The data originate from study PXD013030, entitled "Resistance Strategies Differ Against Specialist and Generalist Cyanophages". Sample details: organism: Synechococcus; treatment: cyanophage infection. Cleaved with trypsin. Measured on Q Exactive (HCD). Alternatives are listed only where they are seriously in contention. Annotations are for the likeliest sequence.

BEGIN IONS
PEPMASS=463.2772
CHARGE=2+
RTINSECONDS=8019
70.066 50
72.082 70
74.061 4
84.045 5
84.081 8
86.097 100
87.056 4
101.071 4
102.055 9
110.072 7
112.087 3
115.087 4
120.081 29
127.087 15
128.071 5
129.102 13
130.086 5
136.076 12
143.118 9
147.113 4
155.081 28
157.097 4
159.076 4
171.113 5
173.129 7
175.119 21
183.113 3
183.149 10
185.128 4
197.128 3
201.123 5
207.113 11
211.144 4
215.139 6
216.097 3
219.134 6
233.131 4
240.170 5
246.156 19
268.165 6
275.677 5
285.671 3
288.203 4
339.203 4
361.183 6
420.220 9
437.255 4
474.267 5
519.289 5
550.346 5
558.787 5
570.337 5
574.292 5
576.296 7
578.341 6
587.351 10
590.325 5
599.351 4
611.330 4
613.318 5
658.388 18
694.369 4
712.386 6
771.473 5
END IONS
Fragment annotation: y1 = 175.119, y2 = 246.156, y3 = 361.183, y4 = 474.267, y5 = 587.351, y6 = 658.388, y7 = 771.473, b2 = 155.081, b3 = 268.165, b4 = 339.203, a2 = 127.087, a3 = 240.170, PI-CO internal = 183.149, IA internal = 185.128, PI internal = 211.144, Imm-P = 70.066, Imm-L/I = 86.097, Imm-R-NH3 = 112.087
Proposed sequence: GPIALLDAR
Posterior probability: 99%
Theoretical neutral mass: 924.5393 Da; Explained intensity: 48%; Backbone bonds with an ion: 7 of 8; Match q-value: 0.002; Precursor neutral mass: 924.540 Da; Stretches of unproven order: G1-P2